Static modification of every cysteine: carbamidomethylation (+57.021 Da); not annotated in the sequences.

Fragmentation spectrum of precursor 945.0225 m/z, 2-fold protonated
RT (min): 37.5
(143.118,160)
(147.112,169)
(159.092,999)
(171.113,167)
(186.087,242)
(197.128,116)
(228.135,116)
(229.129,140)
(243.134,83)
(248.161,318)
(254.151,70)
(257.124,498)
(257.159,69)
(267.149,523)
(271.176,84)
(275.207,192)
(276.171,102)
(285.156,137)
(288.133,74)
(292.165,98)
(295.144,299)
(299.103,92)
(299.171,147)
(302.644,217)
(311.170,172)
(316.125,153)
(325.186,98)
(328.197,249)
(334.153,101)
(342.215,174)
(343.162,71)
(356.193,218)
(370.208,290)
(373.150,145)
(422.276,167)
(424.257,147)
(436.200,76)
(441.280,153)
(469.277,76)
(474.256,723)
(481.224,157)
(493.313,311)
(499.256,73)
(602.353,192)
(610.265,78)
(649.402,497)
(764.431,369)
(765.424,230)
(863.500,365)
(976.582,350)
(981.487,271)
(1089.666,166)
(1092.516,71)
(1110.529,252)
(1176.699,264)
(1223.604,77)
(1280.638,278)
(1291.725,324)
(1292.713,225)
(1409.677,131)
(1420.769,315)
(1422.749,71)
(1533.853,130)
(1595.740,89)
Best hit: VAGGALEDSLLVDGVAFKK
Confidence in the match: firm, 99%
Modified residues: none
Error: -0.1 ppm
Matched intensity: 44%
Cleavages seen: 16 of 18
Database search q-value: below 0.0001
From protein: T-complex protein 1 subunit eta (EmuJ_000576700, A0A068Y841)
Protein positions: 200-218
Organism: Echinococcus multilocularis
Neutral mass: 1888.030 Da
Peak labels:
a2: 143.118
y1: 147.112
b2: 171.113
AGG internal: 186.087
b3: 228.135
AGGA internal: 257.124
a4: 257.159
y2: 275.207
b4: 285.156
GGAL internal: 299.171
a5: 328.197
DGVA internal: 343.162
b5: 356.193
y3: 422.276
a6: 441.280
b6: 469.277
y4: 493.313
y6: 649.402
y7: 764.431
y8: 863.500
y9: 976.582
y10: 1089.666
y11: 1176.699
y12: 1291.725
y13: 1420.769
y14: 1533.853
Apparently also in the isolation window: FFWEGLESEYKPETK [z=2] - y2 248.161, b2 295.144, y4 474.256, b3 481.224, y5 602.353, b4 610.265, y8 981.487, y9 1110.529, y11 1280.638, y12 1409.677

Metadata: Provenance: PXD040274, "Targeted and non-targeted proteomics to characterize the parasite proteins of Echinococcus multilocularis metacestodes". Sample species: Echinococcus multilocularis. Peptides were generated by digestion with trypsin. The spectra were recorded with HCD fragmentation.